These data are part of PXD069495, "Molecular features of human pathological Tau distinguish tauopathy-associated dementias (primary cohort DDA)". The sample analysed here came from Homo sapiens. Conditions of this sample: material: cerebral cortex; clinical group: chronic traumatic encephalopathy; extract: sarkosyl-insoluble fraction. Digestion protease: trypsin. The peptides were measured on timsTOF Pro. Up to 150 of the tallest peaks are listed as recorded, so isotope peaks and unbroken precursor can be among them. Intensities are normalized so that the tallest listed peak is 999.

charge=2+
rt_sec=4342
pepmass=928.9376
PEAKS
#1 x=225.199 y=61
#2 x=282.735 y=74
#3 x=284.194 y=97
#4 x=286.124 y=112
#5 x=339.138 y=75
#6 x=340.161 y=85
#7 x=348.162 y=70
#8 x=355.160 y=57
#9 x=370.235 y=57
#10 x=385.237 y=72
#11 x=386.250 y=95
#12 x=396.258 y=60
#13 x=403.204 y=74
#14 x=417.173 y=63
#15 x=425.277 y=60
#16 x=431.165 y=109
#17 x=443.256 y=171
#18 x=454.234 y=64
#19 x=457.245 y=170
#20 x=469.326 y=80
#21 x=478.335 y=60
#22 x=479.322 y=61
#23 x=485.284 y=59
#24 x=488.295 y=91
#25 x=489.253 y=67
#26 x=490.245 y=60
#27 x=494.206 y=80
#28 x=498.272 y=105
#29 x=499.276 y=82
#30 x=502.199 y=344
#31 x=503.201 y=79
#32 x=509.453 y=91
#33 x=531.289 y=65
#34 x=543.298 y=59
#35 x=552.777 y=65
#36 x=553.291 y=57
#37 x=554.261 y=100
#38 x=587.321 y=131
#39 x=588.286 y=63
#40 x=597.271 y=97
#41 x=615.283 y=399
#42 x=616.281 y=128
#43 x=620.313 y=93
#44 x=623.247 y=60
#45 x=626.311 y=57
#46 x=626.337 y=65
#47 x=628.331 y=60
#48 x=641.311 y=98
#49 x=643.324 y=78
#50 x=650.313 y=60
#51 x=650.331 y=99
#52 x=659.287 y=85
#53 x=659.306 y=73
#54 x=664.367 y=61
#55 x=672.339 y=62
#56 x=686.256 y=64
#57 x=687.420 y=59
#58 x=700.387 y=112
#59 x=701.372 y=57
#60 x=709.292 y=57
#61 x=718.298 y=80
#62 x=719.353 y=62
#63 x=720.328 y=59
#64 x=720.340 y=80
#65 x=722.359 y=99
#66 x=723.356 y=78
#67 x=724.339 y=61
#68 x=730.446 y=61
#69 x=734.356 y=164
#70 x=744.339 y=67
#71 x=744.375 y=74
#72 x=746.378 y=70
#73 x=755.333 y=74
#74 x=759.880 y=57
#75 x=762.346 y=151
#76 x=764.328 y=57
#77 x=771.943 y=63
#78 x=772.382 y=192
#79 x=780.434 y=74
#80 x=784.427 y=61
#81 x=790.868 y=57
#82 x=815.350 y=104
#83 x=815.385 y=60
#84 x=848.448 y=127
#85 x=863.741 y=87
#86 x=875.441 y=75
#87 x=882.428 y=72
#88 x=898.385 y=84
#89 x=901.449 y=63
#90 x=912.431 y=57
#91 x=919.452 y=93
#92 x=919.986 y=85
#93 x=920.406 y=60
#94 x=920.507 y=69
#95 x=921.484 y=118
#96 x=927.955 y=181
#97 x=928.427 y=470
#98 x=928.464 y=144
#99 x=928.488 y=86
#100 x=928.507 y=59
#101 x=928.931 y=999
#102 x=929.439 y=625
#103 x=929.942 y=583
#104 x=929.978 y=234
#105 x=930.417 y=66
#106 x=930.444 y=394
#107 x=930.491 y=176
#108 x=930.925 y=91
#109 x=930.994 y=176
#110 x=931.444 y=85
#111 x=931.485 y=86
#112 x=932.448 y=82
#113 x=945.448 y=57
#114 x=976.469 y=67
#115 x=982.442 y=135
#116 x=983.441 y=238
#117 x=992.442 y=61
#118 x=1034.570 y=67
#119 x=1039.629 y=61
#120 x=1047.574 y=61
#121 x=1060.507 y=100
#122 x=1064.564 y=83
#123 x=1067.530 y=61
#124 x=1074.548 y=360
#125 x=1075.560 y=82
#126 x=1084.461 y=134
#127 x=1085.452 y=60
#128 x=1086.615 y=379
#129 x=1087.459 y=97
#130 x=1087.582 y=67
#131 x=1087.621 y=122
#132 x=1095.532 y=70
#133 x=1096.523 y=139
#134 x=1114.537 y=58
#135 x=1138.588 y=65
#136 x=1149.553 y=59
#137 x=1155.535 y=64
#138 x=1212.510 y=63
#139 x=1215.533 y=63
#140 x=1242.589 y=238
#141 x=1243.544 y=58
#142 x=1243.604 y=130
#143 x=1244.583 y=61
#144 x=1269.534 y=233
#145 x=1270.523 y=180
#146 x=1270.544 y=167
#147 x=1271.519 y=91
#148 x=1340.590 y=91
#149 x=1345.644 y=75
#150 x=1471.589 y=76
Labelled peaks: 620.313 = y6, 734.356 = y7 +N, 982.442 = y9 +TM[+15.9949], 1095.532 = y10 +I, 1242.589 = y11 +F, 431.165 = b4, 502.199 = b5 +A, 615.283 = b6 +I, 762.346 = b7 +F, 875.441 = b8 +I, 976.469 = b9 +T, 597.271 = b6-H2O, 744.339 = b7-H2O, 928.931 = precursor^2, 503.201 = b5+i, 616.281 = b6+i, 929.439 = precursor^2+i, 929.942 = precursor^2+2i, 930.444 = precursor^2+3i
Candidate: SPDMAIFITM[+15.9949]NPGYAGR [0.98]
Formula: C81H125N21O25S2; Calculated monoisotopic mass: 1855.8597 Da; Mass error: +0.5 ppm; Intensity explained: 28%; Backbone bonds with an ion: 8 of 16; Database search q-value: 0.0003; Protein: Cytoplasmic dynein 1 heavy chain 1 (DYNC1H1, Q14204); Protein positions: 2009-2025; Organism: Homo sapiens; Precursor neutral mass: 1855.861 Da; Cleavage: one end was not made by the enzyme; Stretches of unproven order: S1-M4, P12-R17